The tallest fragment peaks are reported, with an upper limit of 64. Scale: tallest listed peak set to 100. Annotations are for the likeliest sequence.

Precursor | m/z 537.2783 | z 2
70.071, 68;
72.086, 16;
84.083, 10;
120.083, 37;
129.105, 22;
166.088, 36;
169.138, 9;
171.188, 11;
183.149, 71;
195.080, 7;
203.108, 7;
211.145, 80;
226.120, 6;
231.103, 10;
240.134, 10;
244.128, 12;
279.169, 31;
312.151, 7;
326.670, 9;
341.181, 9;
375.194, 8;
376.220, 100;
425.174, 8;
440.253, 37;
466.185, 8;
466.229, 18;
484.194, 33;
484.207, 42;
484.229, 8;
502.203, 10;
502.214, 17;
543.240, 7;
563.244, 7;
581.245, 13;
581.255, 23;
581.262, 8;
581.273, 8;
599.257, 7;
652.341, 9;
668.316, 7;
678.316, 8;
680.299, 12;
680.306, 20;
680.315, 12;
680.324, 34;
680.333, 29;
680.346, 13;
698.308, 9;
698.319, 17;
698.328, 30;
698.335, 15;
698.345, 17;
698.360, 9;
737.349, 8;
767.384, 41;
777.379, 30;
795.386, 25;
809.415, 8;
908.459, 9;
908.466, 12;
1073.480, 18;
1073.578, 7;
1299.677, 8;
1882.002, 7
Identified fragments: 166.088 (y1+ +F) | 279.169 (y2+ +L) | 376.220 (y3+ +P) | 502.214 (b4+) | 599.257 (b5+ +P) | 698.335 (b6+ +V) | 795.386 (b7+ +P) | 908.466 (b8+ +L) | 484.207 (b4-H2O+) | 581.255 (b5-H2O+) | 680.324 (b6-H2O+) | 777.379 (b7-H2O+) | 341.181 (KDP internal) | 120.083 (immonium F)
Candidate: EEKDPVPLF
Probability correct: 0.99
Close rivals: none found
Molecular formula: C50H76N10O16 | Error: -1.9 ppm | Bonds covered: 5 of 8 | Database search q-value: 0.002 | Protein: Large ribosomal subunit protein bL28m (MRPL28, Q13084) | Residues: 219-227 | Precursor neutral mass: 1072.542 Da | Stretches of unproven order: E1-D4

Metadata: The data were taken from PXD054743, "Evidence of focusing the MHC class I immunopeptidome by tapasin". Organism: Homo sapiens. Peptides analyzed as is, no protease digest. These spectra were measured on TripleTOF 5600.